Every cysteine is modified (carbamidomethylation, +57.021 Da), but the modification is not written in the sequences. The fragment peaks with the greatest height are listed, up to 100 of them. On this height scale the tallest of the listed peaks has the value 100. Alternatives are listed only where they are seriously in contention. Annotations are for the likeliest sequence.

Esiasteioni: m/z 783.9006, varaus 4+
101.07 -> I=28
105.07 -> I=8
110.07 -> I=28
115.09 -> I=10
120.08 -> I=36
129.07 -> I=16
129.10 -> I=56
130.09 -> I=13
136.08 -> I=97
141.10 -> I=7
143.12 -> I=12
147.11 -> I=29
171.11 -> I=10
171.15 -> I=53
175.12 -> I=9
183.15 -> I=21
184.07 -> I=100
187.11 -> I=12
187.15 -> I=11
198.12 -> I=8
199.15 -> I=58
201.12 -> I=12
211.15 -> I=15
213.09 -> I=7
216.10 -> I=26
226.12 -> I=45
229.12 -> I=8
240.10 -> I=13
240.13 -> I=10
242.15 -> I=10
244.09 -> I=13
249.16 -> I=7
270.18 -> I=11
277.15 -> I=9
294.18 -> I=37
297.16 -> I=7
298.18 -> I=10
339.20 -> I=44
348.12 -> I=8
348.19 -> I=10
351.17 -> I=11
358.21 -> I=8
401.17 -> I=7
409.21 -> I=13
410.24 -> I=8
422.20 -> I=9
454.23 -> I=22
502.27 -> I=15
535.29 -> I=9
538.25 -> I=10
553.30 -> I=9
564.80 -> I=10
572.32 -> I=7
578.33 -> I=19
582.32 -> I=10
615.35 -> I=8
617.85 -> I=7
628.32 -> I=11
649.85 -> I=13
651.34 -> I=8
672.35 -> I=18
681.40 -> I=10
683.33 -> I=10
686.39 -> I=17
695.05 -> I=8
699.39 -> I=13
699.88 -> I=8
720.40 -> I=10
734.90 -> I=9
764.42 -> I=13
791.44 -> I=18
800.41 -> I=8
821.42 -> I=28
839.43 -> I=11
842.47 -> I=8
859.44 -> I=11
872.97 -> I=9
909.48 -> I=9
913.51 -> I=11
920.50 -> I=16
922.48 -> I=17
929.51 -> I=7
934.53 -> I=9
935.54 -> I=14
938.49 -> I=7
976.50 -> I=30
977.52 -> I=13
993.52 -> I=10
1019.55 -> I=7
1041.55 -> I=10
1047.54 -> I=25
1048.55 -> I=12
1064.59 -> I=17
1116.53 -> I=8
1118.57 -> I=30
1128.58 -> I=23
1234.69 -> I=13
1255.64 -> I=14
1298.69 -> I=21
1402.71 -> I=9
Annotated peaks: 136.08 (imm. Y), 129.10 (y1-H2O), 339.20 (internal PIQ), 294.18 (y2), 120.08 (imm. F), 976.50 (y8), 1118.57 (y10), 147.11 (y1), 101.07 (imm. Q), 821.42 (b7-H2O), 110.07 (imm. H), 1047.54 (y9), 454.23 (internal PIQD), 578.33 (b5-H2O), 672.35 (b17^3), 920.50 (b8-H2O), 1255.64 (y11), 130.09 (y1-NH3), 240.10 (b2-H2O), 764.42 (y6), 409.21 (y3), 839.43 (b7), 628.32 (y11^2), 859.44 (y15^2), 538.25 (y4), 683.33 (internal PDLLED), 240.13 (internal AAP), 553.30 (internal PIQDV), 1402.71 (y12), 277.15 (y2-NH3), 651.34 (y5), 800.41 (b14-H2O^2), 358.21 (a3), 938.49 (b8)
Peptide call: EQKPIQDVYSQVTTLFHAAPDLLEDFK (confidence 99%)
Theoretical neutral mass: 3131.5815 Da; Share of listed intensity explained: 43%; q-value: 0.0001; Measured neutral mass: 3131.573 Da; Stretches of unproven order: E1-D7, Y9-V12, T13-L15, P20-D21

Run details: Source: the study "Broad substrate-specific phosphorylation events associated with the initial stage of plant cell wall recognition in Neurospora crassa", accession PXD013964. In terms of species, the sample is from Neurospora crassa. Recorded for this sample: strain: FGSC 2489; genotype: wild type; medium: Vogel's salts, pre-grown on 2% sucrose; treatment: D-xylose; dose: 2 mM; time: 2 minute. The digesting enzyme was trypsin. Instrument of acquisition: Q Exactive.